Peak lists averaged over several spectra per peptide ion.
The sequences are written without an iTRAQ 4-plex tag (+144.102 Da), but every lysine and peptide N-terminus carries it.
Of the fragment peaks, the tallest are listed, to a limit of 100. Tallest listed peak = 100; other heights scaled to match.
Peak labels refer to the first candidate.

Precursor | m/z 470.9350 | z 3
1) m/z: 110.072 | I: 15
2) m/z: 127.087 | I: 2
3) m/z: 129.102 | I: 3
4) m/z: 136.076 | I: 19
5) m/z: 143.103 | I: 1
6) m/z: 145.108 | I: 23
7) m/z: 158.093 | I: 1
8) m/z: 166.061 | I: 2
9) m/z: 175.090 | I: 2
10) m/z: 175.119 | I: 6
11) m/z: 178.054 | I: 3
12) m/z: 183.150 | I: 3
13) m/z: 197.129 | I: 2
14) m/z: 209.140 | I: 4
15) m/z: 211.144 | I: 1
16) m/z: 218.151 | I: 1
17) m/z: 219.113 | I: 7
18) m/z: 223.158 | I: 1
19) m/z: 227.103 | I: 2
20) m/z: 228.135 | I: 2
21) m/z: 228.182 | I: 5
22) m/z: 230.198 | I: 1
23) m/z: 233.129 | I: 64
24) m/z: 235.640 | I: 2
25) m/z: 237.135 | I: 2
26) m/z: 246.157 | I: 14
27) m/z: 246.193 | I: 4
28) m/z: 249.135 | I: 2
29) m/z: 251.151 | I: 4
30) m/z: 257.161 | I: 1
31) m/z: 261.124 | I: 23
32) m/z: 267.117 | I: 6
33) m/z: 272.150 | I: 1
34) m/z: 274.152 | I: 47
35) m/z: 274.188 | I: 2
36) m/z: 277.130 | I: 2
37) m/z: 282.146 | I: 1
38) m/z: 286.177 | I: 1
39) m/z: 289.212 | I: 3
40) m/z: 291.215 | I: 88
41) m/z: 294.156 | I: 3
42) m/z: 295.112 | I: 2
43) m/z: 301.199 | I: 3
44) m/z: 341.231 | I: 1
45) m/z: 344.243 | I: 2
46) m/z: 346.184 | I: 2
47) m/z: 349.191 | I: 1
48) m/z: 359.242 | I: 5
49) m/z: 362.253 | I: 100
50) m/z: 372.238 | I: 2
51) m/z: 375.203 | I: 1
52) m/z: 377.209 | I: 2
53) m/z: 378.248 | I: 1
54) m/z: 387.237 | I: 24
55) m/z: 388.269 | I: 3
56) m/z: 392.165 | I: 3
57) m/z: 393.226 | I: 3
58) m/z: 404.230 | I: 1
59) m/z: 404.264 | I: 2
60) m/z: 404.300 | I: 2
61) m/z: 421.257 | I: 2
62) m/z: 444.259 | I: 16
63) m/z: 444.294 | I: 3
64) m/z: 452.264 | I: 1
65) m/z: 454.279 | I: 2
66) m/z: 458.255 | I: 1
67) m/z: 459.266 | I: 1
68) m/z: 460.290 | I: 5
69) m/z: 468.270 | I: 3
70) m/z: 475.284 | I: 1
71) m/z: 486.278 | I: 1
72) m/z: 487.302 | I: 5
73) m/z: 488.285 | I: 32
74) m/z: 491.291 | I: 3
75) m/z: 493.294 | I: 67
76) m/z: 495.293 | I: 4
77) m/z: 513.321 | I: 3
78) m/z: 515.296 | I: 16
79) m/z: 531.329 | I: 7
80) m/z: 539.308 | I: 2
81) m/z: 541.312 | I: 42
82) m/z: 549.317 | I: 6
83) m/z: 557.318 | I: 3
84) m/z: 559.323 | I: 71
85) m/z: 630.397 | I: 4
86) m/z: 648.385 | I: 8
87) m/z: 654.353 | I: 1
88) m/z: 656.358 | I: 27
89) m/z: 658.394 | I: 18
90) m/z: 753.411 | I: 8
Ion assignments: 291.215 (y1+), 362.253 (y2+), 493.294 (y3+), 656.358 (y4+), 753.411 (y5+), 377.209 (y5++), 274.152 (b1+), 387.237 (b2+), 488.285 (b3+), 559.323 (b4+), 658.394 (b5+), 274.188 (y1-NH3+), 344.243 (y2-H2O+), 475.284 (y3-H2O+), 541.312 (b4-H2O+), 246.157 (a1+), 359.242 (a2+), 460.290 (a3+), 531.329 (a4+), 630.397 (a5+), 197.129 (VP internal), 233.129 (PY-CO internal), 261.124 (PY internal), 267.117 (YM-CO internal), 286.177 (LTA internal), 295.112 (YM internal), 392.165 (PYM internal), 136.076 (immonium Y), 145.108 (whole tag)
Suggested sequence: ELTAVPYMAK
Confidence: confident
PTMs: only the fixed ones | Formula: C59[13C]6H107N13[15N]2O17S | Theoretical neutral mass: 1409.7832 Da | Cleavages seen: 9 of 9

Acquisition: In terms of species, the sample is from Plasmodium falciparum. MS2 fragmentation method: HCD.